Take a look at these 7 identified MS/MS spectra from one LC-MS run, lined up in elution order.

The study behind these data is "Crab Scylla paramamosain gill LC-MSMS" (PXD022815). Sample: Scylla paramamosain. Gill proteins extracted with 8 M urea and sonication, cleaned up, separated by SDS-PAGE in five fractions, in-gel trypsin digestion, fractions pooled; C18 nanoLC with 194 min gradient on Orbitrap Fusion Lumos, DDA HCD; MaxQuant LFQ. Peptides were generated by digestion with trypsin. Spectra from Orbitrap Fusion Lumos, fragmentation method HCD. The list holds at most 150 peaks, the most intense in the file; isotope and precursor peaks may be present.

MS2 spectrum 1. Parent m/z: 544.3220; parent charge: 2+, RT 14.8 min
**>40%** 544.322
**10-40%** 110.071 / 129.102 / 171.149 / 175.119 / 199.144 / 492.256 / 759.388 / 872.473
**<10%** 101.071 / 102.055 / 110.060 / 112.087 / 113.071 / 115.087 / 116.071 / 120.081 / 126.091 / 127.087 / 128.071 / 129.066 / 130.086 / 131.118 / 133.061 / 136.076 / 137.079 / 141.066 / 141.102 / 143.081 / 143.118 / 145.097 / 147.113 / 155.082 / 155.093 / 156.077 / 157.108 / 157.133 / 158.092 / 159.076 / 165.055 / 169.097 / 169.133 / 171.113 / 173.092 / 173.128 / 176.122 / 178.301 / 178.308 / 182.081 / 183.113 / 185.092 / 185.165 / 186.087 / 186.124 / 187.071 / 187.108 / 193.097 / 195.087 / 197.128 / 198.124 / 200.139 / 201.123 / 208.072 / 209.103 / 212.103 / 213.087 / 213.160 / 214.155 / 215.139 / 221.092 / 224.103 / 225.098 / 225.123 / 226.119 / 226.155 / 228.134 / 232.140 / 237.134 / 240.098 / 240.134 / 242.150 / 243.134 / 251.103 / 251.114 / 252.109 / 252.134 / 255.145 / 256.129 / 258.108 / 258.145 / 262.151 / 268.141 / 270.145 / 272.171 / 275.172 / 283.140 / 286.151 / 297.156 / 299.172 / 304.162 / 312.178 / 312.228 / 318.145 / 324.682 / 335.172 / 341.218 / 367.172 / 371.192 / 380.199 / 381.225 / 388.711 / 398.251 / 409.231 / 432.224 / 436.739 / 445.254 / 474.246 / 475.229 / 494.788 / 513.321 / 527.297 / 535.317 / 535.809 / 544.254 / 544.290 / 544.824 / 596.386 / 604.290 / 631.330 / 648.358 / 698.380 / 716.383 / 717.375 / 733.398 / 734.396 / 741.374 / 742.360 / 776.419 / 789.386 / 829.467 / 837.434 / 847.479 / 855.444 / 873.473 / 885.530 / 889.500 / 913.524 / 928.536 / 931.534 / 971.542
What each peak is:
y1+: 175.119
y4+: 492.256
y5+: 648.358
y5++: 324.682
y6+: 776.419
y6++: 388.711
y7+: 889.500
y7++: 445.254
y8++: 494.788
b2+: 199.144
b3+: 312.228
b5+: 596.386
b8+: 913.524
y1-H2O+: 157.108
y1-NH3+: 158.092
y4-H2O+: 474.246
y4-NH3+: 475.229
y5-NH3+: 631.330
y6-NH3+: 759.388
y6-NH3++: 380.199
y7-NH3+: 872.473
y7-NH3++: 436.739
y8-NH3+: 971.542
a2+: 171.149
a8+: 885.530
p-H2O++: 535.317
p-NH3++: 535.809
p++: 544.322
internal PG-CO: 127.087
internal PG: 155.082
internal VL-CO: 185.165
internal GY-CO: 193.097
internal VL: 213.160
internal LQ-CO: 214.155
internal GY: 221.092
internal LQ: 242.150
internal PGY: 318.145
internal VLQ: 341.218
internal LQR: 398.251
immonium Q: 101.071
immonium R-NH3: 112.087
immonium Y: 136.076
immonium Y isotope: 137.079
y1+ isotope: 176.122
p++ isotope: 544.824
y7-NH3+ isotope: 873.473
Possible identities:
#1 VVLQRPGYR (0.98)
Explained intensity: 61%

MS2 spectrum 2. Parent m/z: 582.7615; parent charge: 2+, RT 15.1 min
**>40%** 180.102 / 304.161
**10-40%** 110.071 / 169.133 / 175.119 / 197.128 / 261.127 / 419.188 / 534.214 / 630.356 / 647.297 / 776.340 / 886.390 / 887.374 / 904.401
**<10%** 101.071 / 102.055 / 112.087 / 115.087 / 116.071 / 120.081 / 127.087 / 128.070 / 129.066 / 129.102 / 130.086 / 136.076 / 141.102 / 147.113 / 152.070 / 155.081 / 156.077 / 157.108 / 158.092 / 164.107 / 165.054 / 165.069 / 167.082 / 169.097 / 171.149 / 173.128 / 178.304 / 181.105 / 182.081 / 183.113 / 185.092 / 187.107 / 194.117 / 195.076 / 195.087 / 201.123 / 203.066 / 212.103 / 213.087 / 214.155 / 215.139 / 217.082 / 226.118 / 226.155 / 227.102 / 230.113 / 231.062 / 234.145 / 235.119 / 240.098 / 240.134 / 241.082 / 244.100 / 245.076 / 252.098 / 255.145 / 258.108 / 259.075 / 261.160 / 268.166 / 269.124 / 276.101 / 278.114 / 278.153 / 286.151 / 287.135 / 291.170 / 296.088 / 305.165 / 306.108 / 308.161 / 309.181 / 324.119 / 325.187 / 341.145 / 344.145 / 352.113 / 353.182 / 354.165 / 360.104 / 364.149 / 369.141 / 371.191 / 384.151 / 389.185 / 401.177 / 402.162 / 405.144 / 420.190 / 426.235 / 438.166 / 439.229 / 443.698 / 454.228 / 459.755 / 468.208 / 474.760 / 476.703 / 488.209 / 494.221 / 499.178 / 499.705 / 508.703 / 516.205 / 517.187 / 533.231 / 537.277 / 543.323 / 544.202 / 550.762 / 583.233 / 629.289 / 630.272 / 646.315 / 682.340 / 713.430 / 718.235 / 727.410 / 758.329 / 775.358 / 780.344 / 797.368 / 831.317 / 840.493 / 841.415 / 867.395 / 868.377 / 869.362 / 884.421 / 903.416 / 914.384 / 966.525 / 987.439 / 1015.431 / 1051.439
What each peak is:
y1+: 175.119
y2+: 304.161
y3+: 419.188
y4+: 534.214
y5+: 647.297
y6+: 776.340
y7+: 904.401
y8+: 1051.439
b2+: 261.127
b3+: 389.185
y1-H2O+: 157.108
y1-NH3+: 158.092
y2-H2O+: 286.151
y2-NH3+: 287.135
y3-H2O+: 401.177
y3-NH3+: 402.162
y4-H2O+: 516.205
y4-NH3+: 517.187
y5-H2O+: 629.289
y5-NH3+: 630.272
y6-H2O+: 758.329
y7-H2O+: 886.390
y7-NH3+: 887.374
y7-H2O++: 443.698
y8-CH4SO+: 987.439
b2-CH4SO+: 197.128
b3-CH4SO+: 325.187
b4-CH4SO+: 454.228
b6-CH4SO+: 682.340
b7-CH4SO+: 797.368
p-CH4SO++: 550.762
internal N[+0.9840]D-CO: 203.066
internal DE-CO: 217.082
internal QE-CO: 230.113
internal N[+0.9840]D: 231.062
internal QE-H2O: 240.098
internal DE: 245.076
internal QE: 258.108
internal M[+15.9949]Q: 276.101
internal LN[+0.9840]D: 344.145
internal QEL-H2O: 353.182
internal N[+0.9840]DE: 360.104
internal QEL: 371.191
internal M[+15.9949]QE: 405.144
immonium Q: 101.071
immonium E: 102.055
immonium R-NH3: 112.087
y2+ isotope: 305.165
y3+ isotope: 420.190
Possible identities:
#1 LM[+15.9949]QELN[+0.9840]DER (0.99)
Explained intensity: 55%

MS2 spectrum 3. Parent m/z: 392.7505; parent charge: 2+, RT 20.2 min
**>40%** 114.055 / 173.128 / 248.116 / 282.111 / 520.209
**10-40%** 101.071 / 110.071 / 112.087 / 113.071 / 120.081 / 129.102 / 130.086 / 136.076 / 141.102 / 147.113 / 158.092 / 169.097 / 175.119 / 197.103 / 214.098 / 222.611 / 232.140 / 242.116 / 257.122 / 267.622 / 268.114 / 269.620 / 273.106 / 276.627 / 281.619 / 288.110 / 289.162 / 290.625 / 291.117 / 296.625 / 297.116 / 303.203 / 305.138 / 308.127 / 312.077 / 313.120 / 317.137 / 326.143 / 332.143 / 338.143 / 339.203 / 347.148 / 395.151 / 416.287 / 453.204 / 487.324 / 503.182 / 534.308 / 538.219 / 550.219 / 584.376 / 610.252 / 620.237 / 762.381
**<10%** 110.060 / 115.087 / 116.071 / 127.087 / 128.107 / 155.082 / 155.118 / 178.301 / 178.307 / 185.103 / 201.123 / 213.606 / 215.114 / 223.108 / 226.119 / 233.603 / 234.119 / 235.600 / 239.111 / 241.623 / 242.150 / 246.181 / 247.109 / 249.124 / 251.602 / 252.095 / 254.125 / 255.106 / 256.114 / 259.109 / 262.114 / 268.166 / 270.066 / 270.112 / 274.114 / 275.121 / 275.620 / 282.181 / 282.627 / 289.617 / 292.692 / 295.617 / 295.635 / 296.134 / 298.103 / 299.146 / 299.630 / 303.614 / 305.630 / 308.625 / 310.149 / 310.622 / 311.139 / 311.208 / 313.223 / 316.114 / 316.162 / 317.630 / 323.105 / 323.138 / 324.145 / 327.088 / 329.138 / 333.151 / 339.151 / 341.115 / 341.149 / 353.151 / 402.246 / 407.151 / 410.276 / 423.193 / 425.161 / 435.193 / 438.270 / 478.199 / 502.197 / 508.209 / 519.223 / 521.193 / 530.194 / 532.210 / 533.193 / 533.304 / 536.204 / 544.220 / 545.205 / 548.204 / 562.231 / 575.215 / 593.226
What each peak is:
y1+: 147.113
y2+: 246.181
y3+: 303.203
y4+: 416.287
y5+: 487.324
y6+: 584.376
y6++: 292.692
b2+: 201.123
y1-H2O+: 129.102
y1-NH3+: 130.086
a2+: 173.128
Possible identities:
#1 TVPALGVK (0.85)
Explained intensity: 13%

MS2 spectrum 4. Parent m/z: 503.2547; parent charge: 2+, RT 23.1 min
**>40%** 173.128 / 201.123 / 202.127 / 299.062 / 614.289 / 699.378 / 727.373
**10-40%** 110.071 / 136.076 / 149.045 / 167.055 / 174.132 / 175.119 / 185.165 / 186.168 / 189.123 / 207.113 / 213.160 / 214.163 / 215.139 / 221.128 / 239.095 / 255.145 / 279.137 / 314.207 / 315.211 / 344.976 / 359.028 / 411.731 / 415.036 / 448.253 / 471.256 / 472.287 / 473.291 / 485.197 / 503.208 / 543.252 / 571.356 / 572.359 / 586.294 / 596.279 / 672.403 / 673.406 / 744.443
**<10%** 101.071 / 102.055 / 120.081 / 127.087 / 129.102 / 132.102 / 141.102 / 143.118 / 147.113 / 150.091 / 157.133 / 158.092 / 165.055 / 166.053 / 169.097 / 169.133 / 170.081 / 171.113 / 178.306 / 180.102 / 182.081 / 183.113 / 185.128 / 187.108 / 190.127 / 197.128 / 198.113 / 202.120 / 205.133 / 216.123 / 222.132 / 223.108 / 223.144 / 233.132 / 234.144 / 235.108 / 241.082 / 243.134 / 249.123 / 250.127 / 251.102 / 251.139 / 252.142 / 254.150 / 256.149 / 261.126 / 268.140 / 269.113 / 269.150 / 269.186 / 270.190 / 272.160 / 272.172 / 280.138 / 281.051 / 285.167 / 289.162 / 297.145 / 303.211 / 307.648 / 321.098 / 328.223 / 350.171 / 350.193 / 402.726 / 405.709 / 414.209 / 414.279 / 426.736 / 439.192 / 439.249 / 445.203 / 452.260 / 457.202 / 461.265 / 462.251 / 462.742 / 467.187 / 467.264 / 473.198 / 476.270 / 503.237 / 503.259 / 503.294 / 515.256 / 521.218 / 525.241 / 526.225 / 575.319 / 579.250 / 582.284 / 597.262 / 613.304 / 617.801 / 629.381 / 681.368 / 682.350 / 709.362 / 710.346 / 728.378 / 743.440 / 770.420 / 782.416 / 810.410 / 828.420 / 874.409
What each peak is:
y1+: 132.102
y2+: 279.137
b2+: 285.167
b3+: 414.209
b4+: 543.252
b5+: 614.289
b5++: 307.648
b6+: 727.373
b7+: 874.409
y2-CH4SO+: 215.139
y2-H2O+: 261.126
y3-CH4SO+: 328.223
b2-NH3+: 268.140
b4-H2O+: 525.241
b4-NH3+: 526.225
b5-H2O+: 596.279
b5-NH3+: 597.262
b6-H2O+: 709.362
b6-NH3+: 710.346
b7-CH4SO+: 810.410
a1+: 101.071
a4+: 515.256
a5+: 586.294
a6+: 699.378
p-CH4SO++: 471.256
immonium E: 102.055
y2+ isotope: 280.138
b6+ isotope: 728.378
Possible identities:
#1 QREEALM[+15.9949]L (0.99)
Explained intensity: 25%

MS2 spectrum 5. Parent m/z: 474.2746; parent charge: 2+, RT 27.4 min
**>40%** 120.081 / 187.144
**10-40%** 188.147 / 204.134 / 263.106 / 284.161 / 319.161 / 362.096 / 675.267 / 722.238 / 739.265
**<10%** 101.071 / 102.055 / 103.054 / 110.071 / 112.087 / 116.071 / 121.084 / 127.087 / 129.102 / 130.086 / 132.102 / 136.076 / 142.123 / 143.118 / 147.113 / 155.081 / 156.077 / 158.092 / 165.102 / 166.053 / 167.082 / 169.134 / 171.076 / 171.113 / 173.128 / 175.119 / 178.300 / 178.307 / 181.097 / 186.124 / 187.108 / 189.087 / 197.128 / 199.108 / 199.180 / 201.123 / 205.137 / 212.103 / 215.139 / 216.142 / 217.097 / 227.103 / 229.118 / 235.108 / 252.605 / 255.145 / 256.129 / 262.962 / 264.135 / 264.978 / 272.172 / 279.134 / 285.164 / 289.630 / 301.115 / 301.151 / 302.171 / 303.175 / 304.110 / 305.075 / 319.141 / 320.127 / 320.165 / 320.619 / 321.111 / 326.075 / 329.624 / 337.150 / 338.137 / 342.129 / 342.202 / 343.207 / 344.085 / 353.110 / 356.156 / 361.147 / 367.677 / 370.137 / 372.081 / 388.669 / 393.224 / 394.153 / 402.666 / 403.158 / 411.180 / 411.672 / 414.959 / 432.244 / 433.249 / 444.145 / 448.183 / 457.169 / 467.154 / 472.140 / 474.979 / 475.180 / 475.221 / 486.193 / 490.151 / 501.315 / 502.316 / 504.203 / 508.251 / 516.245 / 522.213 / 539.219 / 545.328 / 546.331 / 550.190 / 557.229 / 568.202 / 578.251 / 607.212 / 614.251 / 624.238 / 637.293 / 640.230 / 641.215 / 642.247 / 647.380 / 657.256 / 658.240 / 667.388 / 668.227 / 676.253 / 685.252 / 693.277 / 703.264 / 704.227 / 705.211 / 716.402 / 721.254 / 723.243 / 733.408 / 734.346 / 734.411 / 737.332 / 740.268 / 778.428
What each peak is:
y1+: 147.113
y2+: 204.134
y3+: 319.161
y4+: 432.244
y5+: 545.328
y7+: 733.408
b2+: 215.139
b3+: 302.171
y1-H2O+: 129.102
y1-NH3+: 130.086
y2-H2O+: 186.124
y2-NH3+: 187.108
y3-H2O+: 301.151
b2-H2O+: 197.128
b3-H2O+: 284.161
a2+: 187.144
internal LID: 342.202
a2+ isotope: 188.147
y2+ isotope: 205.137
b2+ isotope: 216.142
b3-H2O+ isotope: 285.164
y3+ isotope: 320.165
y4+ isotope: 433.249
Possible identities:
#1 TLSTLIDGK (0.95)
Explained intensity: 24%

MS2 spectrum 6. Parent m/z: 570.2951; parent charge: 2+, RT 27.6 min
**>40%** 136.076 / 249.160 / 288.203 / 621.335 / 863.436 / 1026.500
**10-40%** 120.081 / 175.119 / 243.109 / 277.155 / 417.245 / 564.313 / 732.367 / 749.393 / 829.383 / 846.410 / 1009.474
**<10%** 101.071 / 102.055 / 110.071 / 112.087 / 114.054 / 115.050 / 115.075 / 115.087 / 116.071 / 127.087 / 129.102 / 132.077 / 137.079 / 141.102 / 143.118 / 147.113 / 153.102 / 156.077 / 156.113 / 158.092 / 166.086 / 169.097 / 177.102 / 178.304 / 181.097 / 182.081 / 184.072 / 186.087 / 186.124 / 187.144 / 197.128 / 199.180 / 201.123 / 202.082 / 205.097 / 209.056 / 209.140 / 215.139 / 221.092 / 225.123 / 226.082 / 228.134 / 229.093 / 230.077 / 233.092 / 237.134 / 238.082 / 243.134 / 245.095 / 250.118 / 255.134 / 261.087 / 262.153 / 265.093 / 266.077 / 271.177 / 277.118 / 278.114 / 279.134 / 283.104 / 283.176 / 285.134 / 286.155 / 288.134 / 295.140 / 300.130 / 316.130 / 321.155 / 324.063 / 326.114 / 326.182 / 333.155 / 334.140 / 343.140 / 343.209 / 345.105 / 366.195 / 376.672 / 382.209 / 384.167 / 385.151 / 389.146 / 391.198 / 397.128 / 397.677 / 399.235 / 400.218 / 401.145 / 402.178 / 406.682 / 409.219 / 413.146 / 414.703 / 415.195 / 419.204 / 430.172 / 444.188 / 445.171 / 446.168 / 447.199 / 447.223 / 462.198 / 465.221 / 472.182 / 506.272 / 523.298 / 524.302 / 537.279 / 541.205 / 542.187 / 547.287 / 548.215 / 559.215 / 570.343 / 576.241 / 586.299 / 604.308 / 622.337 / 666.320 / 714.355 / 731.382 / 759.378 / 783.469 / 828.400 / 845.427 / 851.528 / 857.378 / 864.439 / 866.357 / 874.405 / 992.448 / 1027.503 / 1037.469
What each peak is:
y1+: 175.119
y2+: 288.203
y3+: 417.245
y4+: 564.313
y5+: 621.335
y6+: 749.393
y7+: 863.436
y8+: 1026.500
b2+: 277.155
b3+: 391.198
y1-NH3+: 158.092
y2-NH3+: 271.177
y3-H2O+: 399.235
y3-NH3+: 400.218
y4-NH3+: 547.287
y5-NH3+: 604.308
y6-H2O+: 731.382
y6-NH3+: 732.367
y6-H2O++: 366.195
y7-H2O+: 845.427
y7-NH3+: 846.410
y8-NH3+: 1009.474
a2+: 249.160
internal GF-CO: 177.102
internal QG: 186.087
internal GF: 205.097
internal EI-CO: 215.139
internal EI-H2O: 225.123
internal NQ: 243.109
internal EI: 243.134
internal YN-CO: 250.118
internal FE: 277.118
internal YN: 278.114
internal NQG: 300.130
internal GFE-H2O: 316.130
internal QGF: 333.155
internal GFE: 334.140
internal NQGF: 447.199
internal GFEI: 447.223
internal QGFE: 462.198
immonium Q: 101.071
immonium E: 102.055
immonium R-NH3: 112.087
immonium F: 120.081
immonium Y: 136.076
immonium Y isotope: 137.079
y5+ isotope: 622.337
y7+ isotope: 864.439
y8+ isotope: 1027.503
Possible identities:
#1 IYNQGFEIR (0.99)
Explained intensity: 72%

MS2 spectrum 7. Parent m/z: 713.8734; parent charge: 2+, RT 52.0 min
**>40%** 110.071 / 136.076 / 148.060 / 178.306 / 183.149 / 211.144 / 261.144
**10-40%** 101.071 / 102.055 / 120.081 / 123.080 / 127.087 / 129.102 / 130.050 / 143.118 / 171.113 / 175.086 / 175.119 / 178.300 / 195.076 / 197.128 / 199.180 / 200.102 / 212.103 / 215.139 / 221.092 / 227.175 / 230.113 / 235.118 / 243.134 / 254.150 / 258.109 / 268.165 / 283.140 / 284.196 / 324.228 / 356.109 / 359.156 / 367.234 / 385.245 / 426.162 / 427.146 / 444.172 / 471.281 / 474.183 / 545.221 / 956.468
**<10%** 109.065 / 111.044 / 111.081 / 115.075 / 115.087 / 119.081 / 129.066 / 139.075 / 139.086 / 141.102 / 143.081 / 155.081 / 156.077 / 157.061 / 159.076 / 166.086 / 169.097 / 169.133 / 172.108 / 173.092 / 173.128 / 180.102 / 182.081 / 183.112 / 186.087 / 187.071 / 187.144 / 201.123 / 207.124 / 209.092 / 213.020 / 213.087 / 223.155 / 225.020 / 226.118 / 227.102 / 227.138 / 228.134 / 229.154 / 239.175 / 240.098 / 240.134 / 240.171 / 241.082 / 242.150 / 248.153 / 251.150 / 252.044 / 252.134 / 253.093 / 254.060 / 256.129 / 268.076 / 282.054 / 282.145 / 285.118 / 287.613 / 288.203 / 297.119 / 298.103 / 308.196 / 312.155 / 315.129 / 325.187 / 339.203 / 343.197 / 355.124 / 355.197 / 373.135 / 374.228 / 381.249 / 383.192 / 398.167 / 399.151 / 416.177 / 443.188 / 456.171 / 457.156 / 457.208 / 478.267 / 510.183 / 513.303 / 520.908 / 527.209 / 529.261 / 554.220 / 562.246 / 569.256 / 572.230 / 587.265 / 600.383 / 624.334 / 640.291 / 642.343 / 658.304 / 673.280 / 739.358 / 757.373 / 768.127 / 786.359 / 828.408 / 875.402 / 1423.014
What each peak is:
y1+: 148.060
y2+: 261.144
y3+: 374.228
y4+: 471.281
b2+: 171.113
b3+: 284.196
b4+: 385.245
b5+: 513.303
b6+: 642.343
b7+: 757.373
b8+: 828.408
b9+: 956.468
y1-H2O+: 130.050
y2-H2O+: 243.134
b4-H2O+: 367.234
b6-H2O+: 624.334
b7-H2O+: 739.358
a2+: 143.118
immonium Q: 101.071
immonium E: 102.055
Possible identities:
#1 GLITQEDAQPLLE (0.99)
Explained intensity: 19%